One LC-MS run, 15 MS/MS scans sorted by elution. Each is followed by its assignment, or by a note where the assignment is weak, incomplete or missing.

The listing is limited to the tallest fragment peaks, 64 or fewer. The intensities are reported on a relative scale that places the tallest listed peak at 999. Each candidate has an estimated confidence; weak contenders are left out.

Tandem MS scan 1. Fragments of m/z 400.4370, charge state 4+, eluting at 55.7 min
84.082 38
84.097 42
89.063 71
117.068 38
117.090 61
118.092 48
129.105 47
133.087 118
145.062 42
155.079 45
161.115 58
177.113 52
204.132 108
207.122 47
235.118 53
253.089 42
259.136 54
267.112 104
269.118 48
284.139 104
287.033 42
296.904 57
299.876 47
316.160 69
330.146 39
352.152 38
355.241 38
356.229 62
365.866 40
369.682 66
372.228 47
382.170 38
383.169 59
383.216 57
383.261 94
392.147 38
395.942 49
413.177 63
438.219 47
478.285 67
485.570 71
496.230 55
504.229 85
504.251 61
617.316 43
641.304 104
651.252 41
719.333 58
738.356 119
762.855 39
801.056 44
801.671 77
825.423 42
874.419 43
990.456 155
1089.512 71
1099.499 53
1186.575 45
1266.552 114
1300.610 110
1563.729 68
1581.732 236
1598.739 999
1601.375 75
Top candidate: no confident match

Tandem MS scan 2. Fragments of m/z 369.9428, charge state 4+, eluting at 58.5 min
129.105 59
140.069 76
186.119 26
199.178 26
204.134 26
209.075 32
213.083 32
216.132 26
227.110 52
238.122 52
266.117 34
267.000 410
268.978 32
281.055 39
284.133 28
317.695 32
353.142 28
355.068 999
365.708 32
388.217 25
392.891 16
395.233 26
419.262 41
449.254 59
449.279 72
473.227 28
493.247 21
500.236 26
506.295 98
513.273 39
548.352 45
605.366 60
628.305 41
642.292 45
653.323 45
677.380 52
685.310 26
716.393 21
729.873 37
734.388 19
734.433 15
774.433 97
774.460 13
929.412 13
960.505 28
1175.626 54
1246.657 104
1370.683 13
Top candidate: ETASKEPEVSSK[+57.0215]K (confidence 25%); ETASKE[+57.0215]PEVSSKK (confidence 20%); ETASKEPEVSSKK[+57.0215] (confidence 15%); ETASK[+57.0215]EPEVSSKK (confidence 5%)
Ions assigned for the leading candidate: 213.083 [b2-H2O], 419.262 [y3], 500.236 [b5-NH3], 506.295 [y4], 605.366 [y5], 628.305 [b6-H2O], 716.393 [y6-H2O], 960.505 [y8], 1175.626 [y10], 1246.657 [y11]

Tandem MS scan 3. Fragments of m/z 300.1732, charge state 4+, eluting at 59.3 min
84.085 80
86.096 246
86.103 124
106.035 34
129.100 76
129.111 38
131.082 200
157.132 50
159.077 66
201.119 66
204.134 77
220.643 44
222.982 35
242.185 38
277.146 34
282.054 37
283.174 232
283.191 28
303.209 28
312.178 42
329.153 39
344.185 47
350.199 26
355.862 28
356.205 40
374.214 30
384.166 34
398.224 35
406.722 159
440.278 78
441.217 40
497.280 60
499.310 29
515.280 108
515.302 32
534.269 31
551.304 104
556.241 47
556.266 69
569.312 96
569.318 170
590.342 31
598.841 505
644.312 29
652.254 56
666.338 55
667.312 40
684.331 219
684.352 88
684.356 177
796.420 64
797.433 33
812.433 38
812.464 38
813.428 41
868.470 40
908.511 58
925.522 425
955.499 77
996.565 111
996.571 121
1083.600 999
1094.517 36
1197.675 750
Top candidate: ISAIKDEHRK selected as M+1 (confidence 99%)
Elemental formula: C51H89N17O16
Bonds covered: 8 of 9
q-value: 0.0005
Order taken from the database: R9-K10
Ions assigned: 86.096 [Imm-L/I], 201.119 [b2], 220.643 [y3 2+], 303.209 [y2], 406.722 [y6 2+], 440.278 [y3], 551.304 [y4-H2O], 569.318 [y4], 598.841 [precursor 2+], 666.338 [y5-H2O], 667.312 [y5-NH3], 684.352 [y5], 812.433 [y6], 908.511 [y7-NH3], 925.522 [y7], 996.565 [y8], 1083.600 [y9]

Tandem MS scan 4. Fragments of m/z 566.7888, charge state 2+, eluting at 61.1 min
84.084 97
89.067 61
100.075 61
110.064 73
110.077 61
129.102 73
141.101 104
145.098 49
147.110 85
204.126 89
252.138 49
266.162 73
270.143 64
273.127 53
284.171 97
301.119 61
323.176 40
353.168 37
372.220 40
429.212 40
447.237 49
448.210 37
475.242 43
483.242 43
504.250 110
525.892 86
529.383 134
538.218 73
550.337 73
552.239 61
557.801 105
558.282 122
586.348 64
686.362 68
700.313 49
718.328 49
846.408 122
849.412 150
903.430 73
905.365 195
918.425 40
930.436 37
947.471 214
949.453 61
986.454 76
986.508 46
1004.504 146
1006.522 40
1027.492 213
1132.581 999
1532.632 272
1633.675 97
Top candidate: [+57.0215]-KTGGVGEYHK (confidence 55%); K[+57.0215]TGGVGEYHK (confidence 15%)
Ions assigned for the leading candidate: 129.102 [y1-H2O], 147.110 [y1], 266.162 [y2-H2O], 270.143 [b2-NH3], 284.171 [y2], 447.237 [y3], 558.282 [precursor-NH3 2+], 846.408 [y8], 849.412 [b8], 930.436 [y9-NH3], 947.471 [y9], 986.454 [b9]

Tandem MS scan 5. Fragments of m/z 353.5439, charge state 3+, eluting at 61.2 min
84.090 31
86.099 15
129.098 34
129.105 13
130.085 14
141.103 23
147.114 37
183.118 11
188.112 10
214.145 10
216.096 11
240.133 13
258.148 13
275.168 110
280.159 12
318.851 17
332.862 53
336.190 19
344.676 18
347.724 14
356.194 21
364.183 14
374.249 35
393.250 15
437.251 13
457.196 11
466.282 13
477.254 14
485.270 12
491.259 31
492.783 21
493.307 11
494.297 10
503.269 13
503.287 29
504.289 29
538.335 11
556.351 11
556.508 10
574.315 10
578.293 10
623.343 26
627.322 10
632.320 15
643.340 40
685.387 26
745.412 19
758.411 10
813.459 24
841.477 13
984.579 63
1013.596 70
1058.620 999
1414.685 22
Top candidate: [+57.0215]-KKLEEVGAK (confidence 65%); K[+57.0215]KLEEVGAK (confidence 15%); KK[+57.0215]LEEVGAK (confidence 5%)
Ions assigned for the leading candidate: 86.099 [Imm-L/I], 130.085 [y1-NH3], 147.114 [y1], 258.148 [y3-NH3], 275.168 [y3], 437.251 [y8 2+], 485.270 [y5-H2O], 503.287 [y5], 538.335 [b4-H2O], 556.351 [b4], 632.320 [y6], 685.387 [b5], 745.412 [y7], 841.477 [b7], 1058.620 [precursor]

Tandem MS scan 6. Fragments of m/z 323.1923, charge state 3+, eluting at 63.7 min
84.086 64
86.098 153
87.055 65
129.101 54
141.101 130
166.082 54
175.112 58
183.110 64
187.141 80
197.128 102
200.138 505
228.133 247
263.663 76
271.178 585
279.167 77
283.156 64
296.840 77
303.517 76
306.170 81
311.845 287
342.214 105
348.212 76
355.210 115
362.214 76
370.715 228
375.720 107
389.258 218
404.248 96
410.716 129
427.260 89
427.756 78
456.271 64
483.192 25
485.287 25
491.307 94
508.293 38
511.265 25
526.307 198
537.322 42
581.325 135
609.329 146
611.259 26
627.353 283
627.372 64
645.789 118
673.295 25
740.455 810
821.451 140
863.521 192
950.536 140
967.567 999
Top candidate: NILTH[+57.0215]GKK (confidence 50%); NILTHGK[+57.0215]K (confidence 20%)
Ions assigned for the leading candidate: 86.098 [Imm-L/I], 87.055 [a1], 129.101 [y1-H2O], 200.138 [a2], 228.133 [b2], 263.663 [y4 2+], 362.214 [y6-NH3 2+], 427.260 [y7 2+], 508.293 [y4-H2O], 526.307 [y4], 627.353 [y5], 740.455 [y6], 821.451 [b7], 967.567 [precursor]

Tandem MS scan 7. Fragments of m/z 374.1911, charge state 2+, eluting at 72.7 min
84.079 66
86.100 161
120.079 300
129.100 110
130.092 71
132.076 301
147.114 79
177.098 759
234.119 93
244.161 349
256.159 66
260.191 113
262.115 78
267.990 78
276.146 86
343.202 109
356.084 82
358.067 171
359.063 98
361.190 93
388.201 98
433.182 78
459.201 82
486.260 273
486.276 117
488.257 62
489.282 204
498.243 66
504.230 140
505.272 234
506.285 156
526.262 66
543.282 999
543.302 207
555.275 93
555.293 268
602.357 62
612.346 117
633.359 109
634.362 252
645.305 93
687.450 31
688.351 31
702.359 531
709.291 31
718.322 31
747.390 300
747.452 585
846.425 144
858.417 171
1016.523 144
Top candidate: [+57.0215]-FGGNAPK (confidence 55%)
Ions assigned: 84.079 [Imm-K-NH3], 120.079 [Imm-F], 129.100 [y1-H2O], 147.114 [y1], 177.098 [a1], 234.119 [a2], 244.161 [y2], 262.115 [b2], 433.182 [b4], 486.260 [y5], 504.230 [b5], 526.262 [y6-NH3], 543.282 [y6]

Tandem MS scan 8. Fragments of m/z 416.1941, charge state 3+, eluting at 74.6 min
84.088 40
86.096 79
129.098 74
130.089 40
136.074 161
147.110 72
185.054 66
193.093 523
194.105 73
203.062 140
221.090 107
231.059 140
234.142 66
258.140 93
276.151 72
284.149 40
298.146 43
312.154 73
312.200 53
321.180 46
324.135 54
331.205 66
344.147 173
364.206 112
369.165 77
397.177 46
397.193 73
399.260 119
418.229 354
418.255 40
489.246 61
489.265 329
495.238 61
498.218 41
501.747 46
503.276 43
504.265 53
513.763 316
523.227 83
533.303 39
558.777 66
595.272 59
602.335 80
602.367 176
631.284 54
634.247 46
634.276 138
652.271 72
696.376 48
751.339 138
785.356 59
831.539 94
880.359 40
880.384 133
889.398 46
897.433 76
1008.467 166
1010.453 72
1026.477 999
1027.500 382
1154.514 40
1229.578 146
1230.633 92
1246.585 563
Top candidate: GYEH[+57.0215]AQEVEK (confidence 60%)
Ions assigned: 130.089 [y1-NH3], 136.074 [Imm-Y], 147.110 [y1], 193.093 [a2], 221.090 [b2], 258.140 [y2-H2O], 276.151 [y2], 504.265 [y4], 595.272 [y9 2+], 897.433 [y7], 1008.467 [y8-H2O], 1026.477 [y8]

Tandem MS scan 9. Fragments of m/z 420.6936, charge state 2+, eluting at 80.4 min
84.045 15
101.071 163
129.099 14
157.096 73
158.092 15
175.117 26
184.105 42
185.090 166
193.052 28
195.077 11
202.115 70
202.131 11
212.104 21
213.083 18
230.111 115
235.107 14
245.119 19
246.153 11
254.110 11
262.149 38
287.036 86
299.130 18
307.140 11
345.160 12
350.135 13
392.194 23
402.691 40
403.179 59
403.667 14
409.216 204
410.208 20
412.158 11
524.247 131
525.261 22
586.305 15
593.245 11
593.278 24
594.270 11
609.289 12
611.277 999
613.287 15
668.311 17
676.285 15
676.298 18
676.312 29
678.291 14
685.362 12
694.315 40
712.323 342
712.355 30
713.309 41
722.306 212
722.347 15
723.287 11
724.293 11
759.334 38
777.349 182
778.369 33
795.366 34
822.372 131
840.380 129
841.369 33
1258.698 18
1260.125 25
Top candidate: unassigned

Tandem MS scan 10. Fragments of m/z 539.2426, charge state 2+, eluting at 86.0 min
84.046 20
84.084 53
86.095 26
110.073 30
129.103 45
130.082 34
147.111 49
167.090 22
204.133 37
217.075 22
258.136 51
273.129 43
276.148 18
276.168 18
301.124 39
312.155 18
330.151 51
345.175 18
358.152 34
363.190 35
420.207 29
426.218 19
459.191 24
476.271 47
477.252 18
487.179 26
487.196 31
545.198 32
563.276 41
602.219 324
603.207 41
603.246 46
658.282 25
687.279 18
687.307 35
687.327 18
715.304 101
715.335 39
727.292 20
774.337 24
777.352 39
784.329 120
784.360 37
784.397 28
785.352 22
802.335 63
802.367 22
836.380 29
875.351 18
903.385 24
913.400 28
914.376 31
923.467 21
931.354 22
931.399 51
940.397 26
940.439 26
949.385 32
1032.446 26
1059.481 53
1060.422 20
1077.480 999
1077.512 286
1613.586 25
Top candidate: HYE[+57.0215]DLSEK (confidence 50%); [+57.0215]-HYEDLSEK (confidence 20%); HYED[+57.0215]LSEK (confidence 5%)
Ions assigned for the leading candidate: 86.095 [Imm-L/I], 110.073 [Imm-H], 129.103 [y1-H2O], 147.111 [y1], 273.129 [a2], 301.124 [b2], 345.175 [y3-H2O], 358.152 [b5 2+], 363.190 [y3], 459.191 [a3], 476.271 [y4], 487.196 [b3], 602.219 [b4], 687.307 [a5], 715.304 [b5], 774.337 [a6], 777.352 [y6], 784.329 [b6-H2O], 802.335 [b6], 940.439 [y7], 1077.480 [precursor]

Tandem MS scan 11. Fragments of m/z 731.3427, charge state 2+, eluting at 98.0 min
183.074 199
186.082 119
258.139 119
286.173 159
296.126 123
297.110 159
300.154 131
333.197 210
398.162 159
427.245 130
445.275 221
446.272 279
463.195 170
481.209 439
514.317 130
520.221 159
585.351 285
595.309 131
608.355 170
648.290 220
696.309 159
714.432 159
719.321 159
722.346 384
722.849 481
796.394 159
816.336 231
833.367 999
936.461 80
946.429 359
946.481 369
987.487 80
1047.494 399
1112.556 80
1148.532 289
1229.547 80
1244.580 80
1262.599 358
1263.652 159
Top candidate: QANTTLNAQN[+0.9840]EEK (confidence 90%)
Elemental formula: C58H96N18O26
Precursor mass error: -2.4 ppm
Bonds covered: 8 of 12
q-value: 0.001
Order taken from the database: Q1-A2, N10-K13
Ions assigned: 183.074 [b2-NH3], 398.162 [b4-NH3], 520.221 [y4], 648.290 [y5], 719.321 [y6], 722.346 [precursor-H2O 2+], 722.849 [precursor-H2O 2+ 13C], 796.394 [b8-H2O], 816.336 [y7-NH3], 833.367 [y7], 946.429 [y8], 1047.494 [y9], 1148.532 [y10], 1244.580 [y11-H2O], 1262.599 [y11]

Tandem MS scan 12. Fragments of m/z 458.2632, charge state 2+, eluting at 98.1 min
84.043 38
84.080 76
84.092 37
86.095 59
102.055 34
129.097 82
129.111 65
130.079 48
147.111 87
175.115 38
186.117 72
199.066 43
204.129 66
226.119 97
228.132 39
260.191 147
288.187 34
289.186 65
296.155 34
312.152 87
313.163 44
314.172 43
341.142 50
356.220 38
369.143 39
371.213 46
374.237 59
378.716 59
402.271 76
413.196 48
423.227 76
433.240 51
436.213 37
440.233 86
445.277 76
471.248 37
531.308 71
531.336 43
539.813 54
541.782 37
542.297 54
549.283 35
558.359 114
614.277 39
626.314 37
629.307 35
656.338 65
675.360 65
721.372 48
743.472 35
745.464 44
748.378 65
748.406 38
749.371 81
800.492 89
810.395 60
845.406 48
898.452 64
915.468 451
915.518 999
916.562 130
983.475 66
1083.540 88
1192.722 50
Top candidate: DGK[+57.0215]IAGIGK (confidence 30%); [+57.0215]-DGKIAGIGK (confidence 5%)
Ions assigned for the leading candidate: 84.080 [Imm-K-NH3], 86.095 [Imm-L/I], 147.111 [y1], 204.129 [y2], 341.142 [b3-NH3], 374.237 [y4], 445.277 [y5], 471.248 [b4], 542.297 [b5], 558.359 [y6], 743.472 [y7], 800.492 [y8], 915.518 [precursor]

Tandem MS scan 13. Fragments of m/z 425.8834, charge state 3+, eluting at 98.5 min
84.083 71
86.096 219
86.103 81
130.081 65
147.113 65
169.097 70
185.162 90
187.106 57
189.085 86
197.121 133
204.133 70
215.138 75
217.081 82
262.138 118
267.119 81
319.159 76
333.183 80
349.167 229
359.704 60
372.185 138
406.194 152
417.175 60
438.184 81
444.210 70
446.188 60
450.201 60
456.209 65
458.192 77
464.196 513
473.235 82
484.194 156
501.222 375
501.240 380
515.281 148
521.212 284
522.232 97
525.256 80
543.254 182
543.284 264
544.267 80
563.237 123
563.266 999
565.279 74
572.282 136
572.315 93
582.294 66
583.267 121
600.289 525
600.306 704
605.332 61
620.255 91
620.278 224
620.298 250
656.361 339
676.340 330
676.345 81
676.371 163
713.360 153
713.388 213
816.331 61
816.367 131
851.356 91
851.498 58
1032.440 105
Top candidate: no confident match

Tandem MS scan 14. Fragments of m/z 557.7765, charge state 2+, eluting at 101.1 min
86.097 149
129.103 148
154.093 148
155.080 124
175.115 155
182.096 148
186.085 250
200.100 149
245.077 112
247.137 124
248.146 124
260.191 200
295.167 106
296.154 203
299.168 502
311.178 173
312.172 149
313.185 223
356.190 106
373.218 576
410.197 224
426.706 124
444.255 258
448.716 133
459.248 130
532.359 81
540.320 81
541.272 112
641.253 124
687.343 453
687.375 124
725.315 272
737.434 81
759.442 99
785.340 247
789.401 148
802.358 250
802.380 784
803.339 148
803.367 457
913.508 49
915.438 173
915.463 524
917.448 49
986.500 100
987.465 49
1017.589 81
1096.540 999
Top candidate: QALN[+0.9840]ENAPTR (confidence 98%)
Elemental formula: C45H75N15O18
Precursor mass error: -2.7 ppm
Bonds covered: 6 of 9
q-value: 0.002
Order taken from the database: E5-N6, P8-R10
Ions assigned: 86.097 [Imm-L/I], 182.096 [b2-H2O], 200.100 [b2], 313.185 [b3], 356.190 [y3-NH3], 373.218 [y3], 410.197 [b4-H2O], 444.255 [y4], 541.272 [y5-NH3], 687.343 [y6], 725.315 [b7-NH3], 785.340 [y7-NH3], 802.358 [y7], 915.463 [y8], 986.500 [y9]

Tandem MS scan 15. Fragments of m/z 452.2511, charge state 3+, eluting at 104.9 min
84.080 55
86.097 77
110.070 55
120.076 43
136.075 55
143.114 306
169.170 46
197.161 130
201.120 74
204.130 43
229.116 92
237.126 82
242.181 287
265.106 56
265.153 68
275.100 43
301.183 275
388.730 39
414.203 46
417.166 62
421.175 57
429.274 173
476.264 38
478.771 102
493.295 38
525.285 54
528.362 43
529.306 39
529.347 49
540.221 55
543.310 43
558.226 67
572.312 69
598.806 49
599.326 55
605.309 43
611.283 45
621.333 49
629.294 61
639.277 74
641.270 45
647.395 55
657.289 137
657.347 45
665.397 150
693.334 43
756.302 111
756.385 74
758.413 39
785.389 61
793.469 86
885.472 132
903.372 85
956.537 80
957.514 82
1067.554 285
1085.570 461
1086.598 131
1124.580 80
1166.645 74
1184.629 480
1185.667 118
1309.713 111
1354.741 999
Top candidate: [+57.0215]-IVEYQHVKPGK (confidence 35%); IVE[+57.0215]YQHVKPGK (confidence 15%)
Ions assigned for the leading candidate: 84.080 [Imm-K-NH3], 86.097 [Imm-L/I], 110.070 [Imm-H], 136.075 [Imm-Y], 143.114 [a1], 204.130 [y2], 242.181 [a2], 301.183 [y3], 388.730 [y7-NH3 2+], 414.203 [b6 2+], 429.274 [y4], 478.771 [y8 2+], 558.226 [internal EYQH], 665.397 [y6], 793.469 [y7], 956.537 [y8], 1067.554 [y9-H2O], 1085.570 [y9], 1166.645 [y10-H2O], 1184.629 [y10], 1354.741 [precursor]

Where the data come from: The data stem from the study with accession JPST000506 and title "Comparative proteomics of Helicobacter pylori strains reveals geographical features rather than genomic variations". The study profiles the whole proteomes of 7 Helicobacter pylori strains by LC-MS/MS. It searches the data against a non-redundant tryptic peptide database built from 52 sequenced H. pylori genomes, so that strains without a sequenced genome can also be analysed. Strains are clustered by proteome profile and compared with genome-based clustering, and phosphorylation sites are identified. Sample conditions: organism: Helicobacter pylori. Proteolysis: trypsin.